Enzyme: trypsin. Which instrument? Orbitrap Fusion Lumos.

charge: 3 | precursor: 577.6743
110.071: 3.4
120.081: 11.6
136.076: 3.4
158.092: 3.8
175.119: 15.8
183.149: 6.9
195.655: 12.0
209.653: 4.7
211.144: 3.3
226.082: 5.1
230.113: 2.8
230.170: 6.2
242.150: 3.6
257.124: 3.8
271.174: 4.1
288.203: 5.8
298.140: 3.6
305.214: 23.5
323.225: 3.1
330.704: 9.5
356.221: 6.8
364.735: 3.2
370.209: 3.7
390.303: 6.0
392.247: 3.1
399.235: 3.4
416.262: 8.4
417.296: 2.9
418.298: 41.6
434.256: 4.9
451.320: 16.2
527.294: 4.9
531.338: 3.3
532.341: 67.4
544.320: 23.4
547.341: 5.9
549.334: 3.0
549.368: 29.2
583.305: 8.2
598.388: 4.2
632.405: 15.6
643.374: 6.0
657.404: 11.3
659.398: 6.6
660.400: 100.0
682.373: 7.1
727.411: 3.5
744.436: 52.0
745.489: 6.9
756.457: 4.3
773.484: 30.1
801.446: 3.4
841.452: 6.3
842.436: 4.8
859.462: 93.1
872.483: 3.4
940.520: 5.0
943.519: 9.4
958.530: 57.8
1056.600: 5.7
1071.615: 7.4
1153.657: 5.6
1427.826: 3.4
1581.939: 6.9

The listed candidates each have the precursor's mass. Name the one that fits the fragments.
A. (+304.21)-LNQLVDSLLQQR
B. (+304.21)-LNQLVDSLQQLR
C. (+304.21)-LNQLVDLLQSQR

(+304.21)-LNQLVDSLQQLR, candidate B. The b and y ions that match come to 11 for A, 13 for B and 9 for C.

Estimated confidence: 99%
Peak annotations: y1 175.119 | y2 288.203 | y3 416.262 | y4 544.320 | y5 657.404 | y6 744.436 | y7 859.462 | y8 958.530 | y9 1071.615 | b1 418.298 | b2 532.341 | b3 660.400 | b4 773.484 | y1-NH3 158.092 | y2-NH3 271.174 | y3-NH3 399.235 | y4-NH3 527.294 | y6-NH3 727.411 | y7-H2O 841.452 | y7-NH3 842.436 | y8-H2O 940.520 | b3-NH3 643.374 | b4-NH3 756.457 | b7-H2O 1056.600 | a1 390.303 | a3 632.405 | a4 745.489 | int(QL) 242.150 | int(QQ) 257.124 | int(LQQ) 370.209 | cleaved tag 305.214